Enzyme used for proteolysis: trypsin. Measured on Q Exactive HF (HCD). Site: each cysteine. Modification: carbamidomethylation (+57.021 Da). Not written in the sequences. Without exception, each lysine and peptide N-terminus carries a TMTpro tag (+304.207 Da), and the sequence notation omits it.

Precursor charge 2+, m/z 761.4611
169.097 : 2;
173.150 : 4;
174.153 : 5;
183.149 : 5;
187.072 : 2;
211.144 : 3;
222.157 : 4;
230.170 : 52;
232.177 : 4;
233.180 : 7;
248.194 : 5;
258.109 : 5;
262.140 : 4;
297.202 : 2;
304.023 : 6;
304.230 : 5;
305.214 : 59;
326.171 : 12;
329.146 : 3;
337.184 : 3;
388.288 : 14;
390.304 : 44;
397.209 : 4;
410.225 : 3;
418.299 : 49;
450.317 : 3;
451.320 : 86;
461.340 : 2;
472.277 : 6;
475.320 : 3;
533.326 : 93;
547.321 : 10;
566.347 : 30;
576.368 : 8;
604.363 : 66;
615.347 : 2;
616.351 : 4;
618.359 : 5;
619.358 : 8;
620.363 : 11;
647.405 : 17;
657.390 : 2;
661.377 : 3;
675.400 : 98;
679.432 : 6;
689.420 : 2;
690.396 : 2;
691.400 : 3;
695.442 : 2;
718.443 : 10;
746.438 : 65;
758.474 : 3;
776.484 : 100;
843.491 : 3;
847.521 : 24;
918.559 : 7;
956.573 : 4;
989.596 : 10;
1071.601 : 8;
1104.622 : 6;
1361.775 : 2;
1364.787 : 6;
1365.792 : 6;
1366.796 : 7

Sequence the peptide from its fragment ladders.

A neutral mass of 1520.908 Da follows from the precursor at m/z 761.4611 with charge 2+.

Reading the y ions from the C-terminus, with water plus a proton (19.018) as the start:
y1 451.320: +432.302 = K(+304.21)
y2 566.347: +115.027 = D
y3 679.432: +113.085 = L/I
y4 776.484: +97.052 = P
y5 847.521: +71.037 = A
y6 918.559: +71.038 = A
y7 989.596: +71.037 = A
y8 1104.622: +115.026 = D
Remainder from the last y ion to MH+: 417.29 = L/I with the terminal +304.21

b series | from N-terminus | start H+ (1.007):
b1 418.299: +417.292 = L/I with the terminal +304.21
b2 533.326: +115.027 = D
b3 604.363: +71.037 = A
b4 675.400: +71.037 = A
b5 746.438: +71.038 = A
b6 843.491: +97.053 = P
b7 956.573: +113.082 = L/I
b8 1071.601: +115.028 = D
From the last b ion up to MH+ less water: 432.30 = K(+304.21)

The match is the peptide IDAAAPLDK. Its calculated mass is 1520.906 Da. Note that the steps do not separate L from I.

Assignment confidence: 0.99
Peaks accounted for:
- int. AP, 169.097
- int. PL-CO, 183.149
- int. DA, 187.072
- int. PL, 211.144
- int. DAA, 258.109
- tag ion, 305.214
- int. PLD, 326.171
- int. DAAA, 329.146
- a(1), 390.304
- int. APLD, 397.209
- b(1), 418.299
- y(1), 451.320
- b(2), 533.326
- y(2), 566.347
- a(3), 576.368
- b(3), 604.363
- a(4), 647.405
- b(4)-H2O, 657.390
- b(4), 675.400
- y(3), 679.432
- a(5), 718.443
- b(5), 746.438
- y(4)-H2O, 758.474
- y(4), 776.484
- b(6), 843.491
- y(5), 847.521
- y(6), 918.559
- b(7), 956.573
- y(7), 989.596
- b(8), 1071.601
- y(8), 1104.622